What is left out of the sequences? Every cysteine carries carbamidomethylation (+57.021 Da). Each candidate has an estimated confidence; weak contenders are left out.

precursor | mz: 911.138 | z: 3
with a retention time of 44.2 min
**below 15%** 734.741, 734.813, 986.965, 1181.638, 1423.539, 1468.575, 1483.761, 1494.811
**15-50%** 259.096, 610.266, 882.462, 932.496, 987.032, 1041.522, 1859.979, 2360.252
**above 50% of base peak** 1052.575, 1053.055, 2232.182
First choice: EELQQMLNEDELRDALLLVFANK - probable
Monoisotopic mass: 2730.3898 Da | Share of listed intensity explained: 58% | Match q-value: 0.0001
Peak assignments: 1052.575 y18++; 2232.182 y19+; 1859.979 y16+; 2360.252 y20+; 987.032 y17++; 259.096 b2+

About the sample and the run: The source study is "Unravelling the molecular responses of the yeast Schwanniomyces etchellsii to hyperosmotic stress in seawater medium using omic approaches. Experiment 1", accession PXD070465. The sample: organism: Schwanniomyces etchellsii; strain: CECT 11406; material: yeast cells. The peptides result from digestion with trypsin. Instrument for these spectra: TripleTOF 6600+.